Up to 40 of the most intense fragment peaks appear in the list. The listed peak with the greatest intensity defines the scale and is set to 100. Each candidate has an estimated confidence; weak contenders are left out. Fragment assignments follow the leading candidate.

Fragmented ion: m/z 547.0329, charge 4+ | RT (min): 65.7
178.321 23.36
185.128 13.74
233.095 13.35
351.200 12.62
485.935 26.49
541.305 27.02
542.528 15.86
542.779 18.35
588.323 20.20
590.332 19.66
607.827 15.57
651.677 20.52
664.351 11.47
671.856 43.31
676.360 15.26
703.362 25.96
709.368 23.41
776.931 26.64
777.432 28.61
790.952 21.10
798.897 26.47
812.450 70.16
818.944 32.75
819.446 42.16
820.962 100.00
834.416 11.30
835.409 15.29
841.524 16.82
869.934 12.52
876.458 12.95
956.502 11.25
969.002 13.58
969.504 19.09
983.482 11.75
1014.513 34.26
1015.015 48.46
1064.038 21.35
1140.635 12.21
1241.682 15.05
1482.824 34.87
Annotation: y10²⁺ = 588.323, y18³⁺ = 651.677, z7 = 835.409, z14²⁺ = 798.897, z15²⁺ = 834.416, z16²⁺ = 869.934, z18²⁺ = 969.002, b2 = 233.095, c6 = 590.332, c13²⁺ = 676.360, c16²⁺ = 818.944, c17²⁺ = 876.458, c19²⁺ = 1014.513, p-H2O⁴⁺ = 542.528, p-NH3⁴⁺ = 542.779, c16²⁺+i = 819.446, z18²⁺+i = 969.504, c19²⁺+i = 1015.015
Candidate peptides:
- MTVVAADGQHVKPVSVDEFR - strong, 90%
Modified residues: none
Calculated monoisotopic mass: 2184.0997 Da
Mass error: +1.3 ppm
Cleavages seen: 9 of 19
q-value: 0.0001
Precursor neutral mass: 2184.102 Da
Order not fixed by the main ion series: M1-T2, D7-H10, V11-P13, V14-V16, E18-F19

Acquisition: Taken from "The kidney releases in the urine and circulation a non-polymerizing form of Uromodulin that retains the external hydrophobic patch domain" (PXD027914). Sample details: organism: Homo sapiens; method: Orbitrap Fusion Lumos, trypsin digest, EThcD. Protease: trypsin. Fragmentation: EThcD.